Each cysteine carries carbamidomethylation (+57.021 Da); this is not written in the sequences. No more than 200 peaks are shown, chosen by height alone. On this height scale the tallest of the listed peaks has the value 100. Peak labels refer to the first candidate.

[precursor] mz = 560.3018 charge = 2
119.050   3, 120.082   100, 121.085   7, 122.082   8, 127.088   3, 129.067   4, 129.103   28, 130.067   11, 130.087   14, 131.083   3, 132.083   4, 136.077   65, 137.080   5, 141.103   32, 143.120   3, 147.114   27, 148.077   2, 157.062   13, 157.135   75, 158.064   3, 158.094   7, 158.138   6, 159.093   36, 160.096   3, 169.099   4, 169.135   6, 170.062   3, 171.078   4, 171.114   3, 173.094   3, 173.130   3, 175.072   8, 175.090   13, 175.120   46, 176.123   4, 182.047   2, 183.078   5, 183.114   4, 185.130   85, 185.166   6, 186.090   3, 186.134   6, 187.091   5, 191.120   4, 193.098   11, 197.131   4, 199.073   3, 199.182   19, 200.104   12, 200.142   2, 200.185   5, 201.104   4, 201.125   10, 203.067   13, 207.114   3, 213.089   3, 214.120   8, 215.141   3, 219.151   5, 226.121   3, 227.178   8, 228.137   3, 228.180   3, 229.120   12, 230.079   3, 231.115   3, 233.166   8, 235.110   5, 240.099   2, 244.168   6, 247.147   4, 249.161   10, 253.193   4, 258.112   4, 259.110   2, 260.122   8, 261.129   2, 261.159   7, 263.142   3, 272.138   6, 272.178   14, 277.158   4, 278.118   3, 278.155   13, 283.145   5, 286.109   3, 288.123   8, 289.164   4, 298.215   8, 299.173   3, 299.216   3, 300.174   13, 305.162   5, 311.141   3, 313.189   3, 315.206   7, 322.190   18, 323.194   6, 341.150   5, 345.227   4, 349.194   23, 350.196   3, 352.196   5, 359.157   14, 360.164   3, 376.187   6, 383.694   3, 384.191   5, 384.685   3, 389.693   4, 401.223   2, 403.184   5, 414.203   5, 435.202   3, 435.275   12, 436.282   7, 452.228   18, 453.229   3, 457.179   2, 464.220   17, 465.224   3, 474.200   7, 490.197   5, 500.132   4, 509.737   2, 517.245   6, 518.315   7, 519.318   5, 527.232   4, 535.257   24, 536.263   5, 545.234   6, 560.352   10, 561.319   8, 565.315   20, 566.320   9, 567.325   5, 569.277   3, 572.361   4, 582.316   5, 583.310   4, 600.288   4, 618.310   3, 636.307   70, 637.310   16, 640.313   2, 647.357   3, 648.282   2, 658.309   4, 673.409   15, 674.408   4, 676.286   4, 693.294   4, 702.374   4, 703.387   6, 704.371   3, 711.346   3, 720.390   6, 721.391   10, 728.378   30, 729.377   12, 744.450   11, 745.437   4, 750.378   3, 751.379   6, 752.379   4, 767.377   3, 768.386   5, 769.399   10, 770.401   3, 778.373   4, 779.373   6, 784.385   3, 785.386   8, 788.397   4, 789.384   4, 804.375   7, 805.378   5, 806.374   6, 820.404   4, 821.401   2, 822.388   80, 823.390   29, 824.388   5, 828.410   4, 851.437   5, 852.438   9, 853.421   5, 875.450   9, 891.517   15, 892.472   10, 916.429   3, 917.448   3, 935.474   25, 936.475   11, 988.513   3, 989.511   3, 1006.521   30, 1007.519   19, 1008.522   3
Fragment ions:
m/z 147.11: y1
m/z 278.16: y2
m/z 349.19: y3
m/z 464.22: y4
m/z 535.26: y5
m/z 636.31: y6
m/z 822.39: y7
m/z 935.47: y8
m/z 185.13: b2
m/z 298.22: b3
m/z 129.10: y1-H2O
m/z 130.09: y1-NH3
m/z 261.13: y2-NH3
m/z 517.25: y5-H2O
m/z 804.38: y7-H2O
m/z 403.18: y7-NH3^2
m/z 157.14: a2
m/z 258.11: int. ADA
m/z 288.12: int. TAD
m/z 359.16: int. TADA
m/z 401.22: int. IWT
m/z 474.20: int. WTAD
m/z 159.09: imm(W)
m/z 158.14: a2 iso1
m/z 160.10: imm(W) iso1
m/z 186.13: b2 iso1
m/z 299.22: b3 iso1
m/z 350.20: y3 iso1
m/z 360.16: int. TADA iso1
m/z 465.22: y4 iso1
m/z 536.26: y5 iso1
m/z 637.31: y6 iso1
m/z 805.38: y7-H2O iso1
m/z 823.39: y7 iso1
m/z 824.39: y7 iso2
m/z 936.48: y8 iso1
Top hit: IAIWTADAMK - confident, 99%
Mods: none; Chemical formula: C51H82N12O14S; Mass error: +8.6 ppm; Explained intensity: 36%; Cleavages seen: 8 of 9; Species: Bombyx mori; Precursor neutral mass: 1118.589 Da

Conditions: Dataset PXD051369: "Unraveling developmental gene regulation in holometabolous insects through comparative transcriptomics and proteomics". In terms of species, the sample is from Bombyx mori. Recorded for this sample: material: whole animal; time: egg, freshly laid (white); stage: egg. Proteolysis: trypsin. Acquired on Orbitrap Exploris 480 with HCD.